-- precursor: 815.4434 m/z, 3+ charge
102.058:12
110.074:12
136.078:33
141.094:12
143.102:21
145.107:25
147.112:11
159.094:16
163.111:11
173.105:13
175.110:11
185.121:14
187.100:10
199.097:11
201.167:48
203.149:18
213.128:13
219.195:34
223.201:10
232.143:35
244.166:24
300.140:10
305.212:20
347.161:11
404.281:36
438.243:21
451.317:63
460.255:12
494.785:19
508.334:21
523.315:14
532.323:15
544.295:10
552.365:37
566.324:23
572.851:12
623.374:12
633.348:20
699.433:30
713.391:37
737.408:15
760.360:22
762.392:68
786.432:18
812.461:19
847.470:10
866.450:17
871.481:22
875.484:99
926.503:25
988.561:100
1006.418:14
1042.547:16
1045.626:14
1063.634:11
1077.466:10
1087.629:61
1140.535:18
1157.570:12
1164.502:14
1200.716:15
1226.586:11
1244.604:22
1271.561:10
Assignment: [+304.2054]-VNDEVLLLSDGNGDFTK[+304.2054] [85%]; else [+304.2054]-VNDELVLLSDGNGDFTK[+304.2054] [15%]
Theoretical neutral mass: 2443.3056 Da
Share of listed intensity explained: 31%
Cleavages seen: 11 of 16
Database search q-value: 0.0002
Precursor neutral mass: 2443.308 Da
Residues whose order the peaks leave open: N2-D3, V5-L7, G11-N12, G13-D14
Peaks accounted for for the first candidate:
102.058:12 [n/a]
110.074:12 [n/a]
136.078:33 [n/a]
141.094:12 [n/a]
143.102:21 [n/a]
145.107:25 [n/a]
147.112:11 [n/a]
159.094:16 [n/a]
163.111:11 [n/a]
173.105:13 [n/a]
175.110:11 [n/a]
185.121:14 [n/a]
187.100:10 [n/a]
199.097:11 [n/a]
201.167:48 [n/a]
203.149:18 [n/a]
213.128:13 [n/a]
219.195:34 [n/a]
223.201:10 [n/a]
232.143:35 [n/a]
244.166:24 [n/a]
300.140:10 [n/a]
305.212:20 [cleaved tag]
347.161:11 [n/a]
404.281:36 [b1]
438.243:21 [n/a]
451.317:63 [y1]
460.255:12 [n/a]
494.785:19 [n/a]
508.334:21 [n/a]
523.315:14 [n/a]
532.323:15 [n/a]
544.295:10 [n/a]
552.365:37 [y2]
566.324:23 [n/a]
572.851:12 [n/a]
623.374:12 [n/a]
633.348:20 [b3]
699.433:30 [y3]
713.391:37 [n/a]
737.408:15 [n/a]
760.360:22 [n/a]
762.392:68 [b4]
786.432:18 [n/a]
812.461:19 [n/a]
847.470:10 [n/a]
866.450:17 [n/a]
871.481:22 [y5]
875.484:99 [n/a]
926.503:25 [n/a]
988.561:100 [n/a]
1006.418:14 [n/a]
1042.547:16 [y7]
1045.626:14 [n/a]
1063.634:11 [n/a]
1077.466:10 [n/a]
1087.629:61 [b7]
1140.535:18 [y8-NH3]
1157.570:12 [y8]
1164.502:14 [n/a]
1200.716:15 [b8]
1226.586:11 [y9-H2O]
1244.604:22 [y9]
1271.561:10 [n/a]

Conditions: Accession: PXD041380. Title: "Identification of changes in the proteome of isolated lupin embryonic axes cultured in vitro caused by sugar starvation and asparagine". Species listed for the study: Lupinus albus and Lupinus mutabilis. Sample details: material: embryonic axes; time: 96 h in vitro culture; medium: Heller medium. Proteolysis: trypsin. MS/MS acquired on Q Exactive.